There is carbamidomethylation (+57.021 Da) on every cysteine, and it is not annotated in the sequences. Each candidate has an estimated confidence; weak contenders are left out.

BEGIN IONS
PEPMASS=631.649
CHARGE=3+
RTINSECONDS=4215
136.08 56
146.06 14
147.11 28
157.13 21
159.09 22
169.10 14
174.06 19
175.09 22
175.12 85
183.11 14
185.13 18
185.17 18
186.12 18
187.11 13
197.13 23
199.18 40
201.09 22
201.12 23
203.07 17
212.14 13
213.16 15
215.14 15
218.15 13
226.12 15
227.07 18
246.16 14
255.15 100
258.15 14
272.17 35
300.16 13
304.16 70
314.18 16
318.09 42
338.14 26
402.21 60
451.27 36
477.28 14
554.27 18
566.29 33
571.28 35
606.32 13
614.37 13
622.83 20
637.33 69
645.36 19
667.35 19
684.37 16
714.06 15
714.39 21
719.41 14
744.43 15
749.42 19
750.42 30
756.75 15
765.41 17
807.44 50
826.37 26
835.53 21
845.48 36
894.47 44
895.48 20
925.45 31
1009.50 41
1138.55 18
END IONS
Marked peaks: 175.12 is y1 +R | 451.27 is y3 +LY | 566.29 is y4 +D | 637.33 is y5 +A | 750.42 is y6 +L | 807.44 is y7 +G | 894.47 is y8 +S | 1009.50 is y9 +D | 1138.55 is y10 +E | 314.18 is b3 +K(carb)AA | 571.28 is b6 +AGE | 684.37 is b7 +L | 226.12 is b2-NH3 | 554.27 is b6-NH3 | 667.35 is b7-NH3 | 258.15 is internal SGL | 136.08 is Y immonium
Leading candidate: K(carb)AAAGELAEDSGLADLYR
Confidence: likely
Next best: (carb)-KAAAGELAEDSGLADLYR [long shot]
Species: Dreissena polymorpha; Observed mass: 1891.925 Da

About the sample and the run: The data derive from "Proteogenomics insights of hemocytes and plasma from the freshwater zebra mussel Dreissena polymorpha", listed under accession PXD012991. The biological source of the sample is Dreissena polymorpha. Cleavage enzyme: trypsin. For these measurements the instrument was Q Exactive.